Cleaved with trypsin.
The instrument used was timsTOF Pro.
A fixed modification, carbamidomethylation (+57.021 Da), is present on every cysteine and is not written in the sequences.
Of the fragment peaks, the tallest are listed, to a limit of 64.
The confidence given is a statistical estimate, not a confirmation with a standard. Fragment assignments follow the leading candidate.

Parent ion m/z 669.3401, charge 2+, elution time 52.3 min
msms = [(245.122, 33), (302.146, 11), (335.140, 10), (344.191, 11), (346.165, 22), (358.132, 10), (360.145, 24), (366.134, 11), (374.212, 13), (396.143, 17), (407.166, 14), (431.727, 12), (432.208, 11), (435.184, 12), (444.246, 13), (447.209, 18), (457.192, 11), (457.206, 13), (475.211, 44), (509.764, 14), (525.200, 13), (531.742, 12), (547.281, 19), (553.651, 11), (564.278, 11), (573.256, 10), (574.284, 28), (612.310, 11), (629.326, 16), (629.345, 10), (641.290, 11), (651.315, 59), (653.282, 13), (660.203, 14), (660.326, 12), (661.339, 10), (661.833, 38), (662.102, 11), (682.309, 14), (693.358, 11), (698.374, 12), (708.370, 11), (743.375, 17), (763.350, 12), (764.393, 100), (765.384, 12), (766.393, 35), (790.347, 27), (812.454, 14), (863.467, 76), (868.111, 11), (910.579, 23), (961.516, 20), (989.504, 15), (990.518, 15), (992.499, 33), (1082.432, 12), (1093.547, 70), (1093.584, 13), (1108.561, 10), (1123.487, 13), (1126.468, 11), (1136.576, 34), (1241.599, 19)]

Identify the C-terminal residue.
Arginine (R)

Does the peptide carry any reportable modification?
None to report.

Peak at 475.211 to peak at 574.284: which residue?
Between the peaks lies a gap of 99.073, matching valine (V), for which the residue mass is 99.068.

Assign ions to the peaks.
245.122 is b2, 374.212 is y3, 457.206 is b4-18, 475.211 is b4, 547.281 is y9(2+), 574.284 is b5, 612.310 is y10-17(2+), 651.315 is y5, 660.326 is prec-18(2+), 764.393 is y6, 863.467 is y7, 992.499 is y8, 1093.547 is y9

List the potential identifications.
PFTEVLYNAQR, very high, 99%

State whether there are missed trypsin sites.
The peptide contains none.

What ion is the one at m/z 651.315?
The ion y5 accounts for m/z 651.315: the last 5 residues (YNAQR), charge 1+.

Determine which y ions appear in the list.
y3, y5, y6, y7, y8 and y9.